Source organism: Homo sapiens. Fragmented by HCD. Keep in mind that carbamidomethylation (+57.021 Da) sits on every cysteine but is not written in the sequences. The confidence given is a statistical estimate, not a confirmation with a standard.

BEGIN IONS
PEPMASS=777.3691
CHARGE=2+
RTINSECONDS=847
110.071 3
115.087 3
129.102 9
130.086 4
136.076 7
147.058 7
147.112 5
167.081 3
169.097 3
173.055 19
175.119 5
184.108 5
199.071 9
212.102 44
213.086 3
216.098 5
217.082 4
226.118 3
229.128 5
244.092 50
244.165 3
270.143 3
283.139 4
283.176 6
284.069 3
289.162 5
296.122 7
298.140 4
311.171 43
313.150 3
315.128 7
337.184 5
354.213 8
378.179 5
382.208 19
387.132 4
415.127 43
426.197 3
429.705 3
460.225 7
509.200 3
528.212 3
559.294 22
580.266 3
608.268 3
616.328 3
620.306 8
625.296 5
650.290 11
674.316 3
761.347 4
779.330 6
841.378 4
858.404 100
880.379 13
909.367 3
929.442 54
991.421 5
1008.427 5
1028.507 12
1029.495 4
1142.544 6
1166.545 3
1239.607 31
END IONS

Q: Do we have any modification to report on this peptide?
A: Nope.

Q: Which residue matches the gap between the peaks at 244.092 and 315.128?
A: It works out to 71.036, which fits alanine (A) (residue mass 71.037).

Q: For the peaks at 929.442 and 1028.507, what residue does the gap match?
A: Gap 99.065: valine (V), residue mass 99.068.

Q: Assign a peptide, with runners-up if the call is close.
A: DGAAPNVAPSDVGGGGGR
Est. probability: 0.99

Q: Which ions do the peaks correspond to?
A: 175.119 -> y1 +R, 289.162 -> y3 +GG, 460.225 -> y6 +GGG, 559.294 -> y7 +V, 674.316 -> y8 +D, 761.347 -> y9 +S, 858.404 -> y10 +P, 429.705 -> y10++, 929.442 -> y11 +A, 1028.507 -> y12 +V, 1142.544 -> y13 +N, 1239.607 -> y14 +P, 620.306 -> y14++, 173.055 -> b2 +DG, 244.092 -> b3 +A, 315.128 -> b4 +A, 625.296 -> b7 +PNV, 841.378 -> y10-NH3, 509.200 -> b6-NH3, 608.268 -> b7-NH3, 216.098 -> a3, 169.097 -> internal AP, 184.108 -> internal PN-CO, 212.102 -> internal PN, 283.139 -> internal APN, 311.171 -> internal PNV, 382.208 -> internal APNV

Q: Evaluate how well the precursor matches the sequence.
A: Calculated m/z 777.3688 implies an error of +0.4 ppm.

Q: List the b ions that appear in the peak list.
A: b2, b3, b4 and b7.

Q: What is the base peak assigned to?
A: For m/z 858.404, the assignment is y10: the last 10 residues (PSDVGGGGGR), charge 1+.

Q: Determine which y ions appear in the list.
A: y1, y3, y6, y7, y8, y9, y10, y11, y12, y13 and y14.